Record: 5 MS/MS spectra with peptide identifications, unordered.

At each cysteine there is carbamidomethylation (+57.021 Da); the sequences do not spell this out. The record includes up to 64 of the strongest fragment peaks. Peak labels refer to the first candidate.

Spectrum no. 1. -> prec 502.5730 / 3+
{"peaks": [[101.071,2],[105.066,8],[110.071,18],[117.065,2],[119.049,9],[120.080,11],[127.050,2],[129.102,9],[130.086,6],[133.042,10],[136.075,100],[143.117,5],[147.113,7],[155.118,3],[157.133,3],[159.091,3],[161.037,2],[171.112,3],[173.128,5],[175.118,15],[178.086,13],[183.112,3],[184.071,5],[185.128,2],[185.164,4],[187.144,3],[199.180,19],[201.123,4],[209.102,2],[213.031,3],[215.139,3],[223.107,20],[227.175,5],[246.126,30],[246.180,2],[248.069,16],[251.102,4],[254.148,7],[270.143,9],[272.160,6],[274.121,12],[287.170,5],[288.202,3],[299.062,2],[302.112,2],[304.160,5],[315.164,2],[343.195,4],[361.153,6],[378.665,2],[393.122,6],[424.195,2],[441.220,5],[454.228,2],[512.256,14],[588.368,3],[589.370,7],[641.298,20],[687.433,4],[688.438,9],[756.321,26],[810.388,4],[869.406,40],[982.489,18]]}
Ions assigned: 175.118: y1 +R, 304.160: y2 +E, 441.220: y3 +H, 512.256: y4 +A, 641.298: y5 +E, 756.321: y6 +D, 378.665: y6++, 869.406: y7 +L, 982.489: y8 +I, 251.102: b2 +YS, 424.195: y3-NH3, 393.122: b3-H2O, 223.107: a2, 199.180: internal II-CO, 209.102: internal AH, 227.175: internal II, 246.126: internal CI-CO, 248.069: internal SC, 274.121: internal CI, 361.153: internal SCI, 110.071: Imm-H, 133.042: Imm-C(cam), 136.075: Imm-Y
Interpretation: YSCIILDEAHER
How sure: 85%
Other candidates: YSCIIIDEAHER (prob. 10%)
Mass alone cannot separate the I and L versions.
Modified residues: only the fixed ones; Intensity explained: 67%; Backbone bonds with an ion: 9 of 11

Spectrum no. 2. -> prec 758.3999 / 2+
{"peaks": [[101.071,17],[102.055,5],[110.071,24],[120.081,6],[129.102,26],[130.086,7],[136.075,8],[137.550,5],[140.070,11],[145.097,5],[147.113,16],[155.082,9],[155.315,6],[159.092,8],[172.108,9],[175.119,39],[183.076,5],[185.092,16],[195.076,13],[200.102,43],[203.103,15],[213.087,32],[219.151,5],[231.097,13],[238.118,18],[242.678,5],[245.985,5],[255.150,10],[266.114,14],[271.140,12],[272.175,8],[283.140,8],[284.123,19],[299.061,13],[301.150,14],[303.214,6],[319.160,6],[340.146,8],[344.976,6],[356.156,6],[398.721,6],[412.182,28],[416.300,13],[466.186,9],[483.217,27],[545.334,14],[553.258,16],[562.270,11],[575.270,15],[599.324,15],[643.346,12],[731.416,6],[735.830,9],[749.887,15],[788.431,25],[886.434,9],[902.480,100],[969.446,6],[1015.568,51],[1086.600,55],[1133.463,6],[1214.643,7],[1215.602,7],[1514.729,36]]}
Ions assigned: 175.119: y1 +R, 303.214: y2 +K, 416.300: y3 +L, 545.334: y4 +E, 731.416: y5 +W, 788.431: y6 +G, 902.480: y7 +N, 1015.568: y8 +I, 1086.600: y9 +A, 1214.643: y10 +Q, 643.346: y11++ +A, 231.097: b2 +ET, 599.324: y10-NH3++, 213.087: b2-H2O, 284.123: b3-H2O, 412.182: b4-H2O, 483.217: b5-H2O, 102.055: a1, 203.103: a2, 749.887: p-NH3++, 172.108: internal AQ-CO, 200.102: internal AQ, 271.140: internal AQA, 283.140: internal TAQ-H2O, 301.150: internal TAQ, 101.071: Imm-Q, 159.092: Imm-W
Interpretation: ETAQAINGWELKR
How sure: 99%
Other candidates: none
Modified residues: none; Intensity explained: 61%; Backbone bonds with an ion: 11 of 12

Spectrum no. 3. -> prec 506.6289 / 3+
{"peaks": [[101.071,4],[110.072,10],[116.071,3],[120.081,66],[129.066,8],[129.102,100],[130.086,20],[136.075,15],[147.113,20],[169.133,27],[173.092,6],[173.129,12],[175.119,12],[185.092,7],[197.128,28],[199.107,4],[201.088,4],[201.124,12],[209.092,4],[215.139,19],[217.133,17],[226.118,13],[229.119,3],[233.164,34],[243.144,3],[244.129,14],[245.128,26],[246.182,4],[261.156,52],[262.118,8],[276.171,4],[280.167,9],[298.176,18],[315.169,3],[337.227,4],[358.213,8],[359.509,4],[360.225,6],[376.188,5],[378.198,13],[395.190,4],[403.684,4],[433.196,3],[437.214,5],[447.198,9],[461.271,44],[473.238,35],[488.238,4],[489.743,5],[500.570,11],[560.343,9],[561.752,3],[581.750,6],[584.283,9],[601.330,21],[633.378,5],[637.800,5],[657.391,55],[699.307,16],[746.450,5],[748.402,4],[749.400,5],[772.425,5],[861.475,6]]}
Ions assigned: 147.113: y1 +K, 360.225: y3 +VN, 461.271: y4 +T, 560.343: y5 +V, 657.391: y6 +P, 772.425: y7 +D, 261.156: b2 +LF, 633.378: b5 +KPF, 746.450: b6 +L, 861.475: b7 +D, 129.102: y1-H2O, 130.086: y1-NH3, 243.144: y2-H2O, 244.129: y2-NH3, 378.198: y7-NH3++, 233.164: a2, 280.167: internal PVT-H2O, 298.176: internal PVT, 358.213: internal PFL, 376.188: internal FLD, 473.238: internal PFLD, 120.081: Imm-F
Interpretation: LFKPFLDPVTVNK
How sure: 99%
Other candidates: none
Modified residues: none; Intensity explained: 59%; Backbone bonds with an ion: 8 of 12

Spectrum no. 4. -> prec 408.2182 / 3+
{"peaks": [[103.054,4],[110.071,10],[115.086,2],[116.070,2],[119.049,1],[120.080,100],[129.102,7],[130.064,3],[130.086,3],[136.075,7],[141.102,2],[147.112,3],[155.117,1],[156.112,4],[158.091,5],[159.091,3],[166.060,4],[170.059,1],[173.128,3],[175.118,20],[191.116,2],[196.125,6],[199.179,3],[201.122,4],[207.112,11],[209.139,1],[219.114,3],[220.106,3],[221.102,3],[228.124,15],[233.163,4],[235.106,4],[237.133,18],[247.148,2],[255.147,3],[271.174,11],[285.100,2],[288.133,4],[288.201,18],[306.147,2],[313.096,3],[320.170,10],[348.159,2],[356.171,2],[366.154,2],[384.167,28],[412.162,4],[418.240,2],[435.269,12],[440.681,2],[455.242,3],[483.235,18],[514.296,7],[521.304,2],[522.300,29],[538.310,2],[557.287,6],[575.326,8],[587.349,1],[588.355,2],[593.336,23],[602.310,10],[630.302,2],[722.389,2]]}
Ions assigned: 175.118: y1 +R, 288.201: y2 +I, 435.269: y3 +F, 522.300: y4 +S, 593.336: y5 +A, 237.133: b2 +VH, 384.167: b3 +M[Oxidation], 483.235: b4 +V, 630.302: b5 +F, 158.091: y1-NH3, 271.174: y2-NH3, 418.240: y3-NH3, 575.326: y5-H2O, 722.389: y6-H2O, 320.170: b3-CH4SO, 366.154: b3-H2O, 209.139: a2, 356.171: a3, 455.242: a4, 602.310: a5, 207.112: internal SF-CO, 235.106: internal SF, 285.100: internal HM[Oxidation], 110.071: Imm-H, 120.080: Imm-F
Interpretation: VHM[Oxidation]VFASFIR
How sure: 99%
Other candidates: none
Modified residues: oxidation on M3; Intensity explained: 72%; Backbone bonds with an ion: 8 of 9

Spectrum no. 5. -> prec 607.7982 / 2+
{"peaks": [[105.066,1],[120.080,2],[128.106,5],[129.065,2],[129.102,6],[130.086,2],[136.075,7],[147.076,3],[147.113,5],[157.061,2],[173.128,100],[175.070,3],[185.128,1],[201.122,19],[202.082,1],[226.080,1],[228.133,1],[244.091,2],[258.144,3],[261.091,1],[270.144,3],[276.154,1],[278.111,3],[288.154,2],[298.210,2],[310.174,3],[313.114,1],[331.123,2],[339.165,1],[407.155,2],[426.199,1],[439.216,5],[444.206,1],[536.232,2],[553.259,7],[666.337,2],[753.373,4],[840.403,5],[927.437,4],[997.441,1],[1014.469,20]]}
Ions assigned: 147.113: y1 +K, 753.373: y7, 840.403: y8 +S, 927.437: y9 +S, 1014.469: y10 +S, 201.122: b2 +LS, 288.154: b3 +S, 129.102: y1-H2O, 130.086: y1-NH3, 997.441: y10-NH3, 270.144: b3-H2O, 444.206: b5-H2O, 173.128: a2, 147.076: internal SS-CO, 157.061: internal SS-H2O, 175.070: internal SS, 120.080: Imm-F
Interpretation: LSSSSFSSSTPK
How sure: 90%
Other candidates: none
Modified residues: none; Intensity explained: 76%; Backbone bonds with an ion: 5 of 11

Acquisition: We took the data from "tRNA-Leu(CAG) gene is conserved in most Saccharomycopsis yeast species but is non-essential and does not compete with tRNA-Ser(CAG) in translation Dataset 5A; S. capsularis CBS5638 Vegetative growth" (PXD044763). Sample origin: Saccharomycopsis capsularis. Peptides were generated by digestion with trypsin. What were the spectra measured on? Q Exactive. Multiply charged fragments may be listed at their singly charged m/z, since the data were charge-deconvoluted.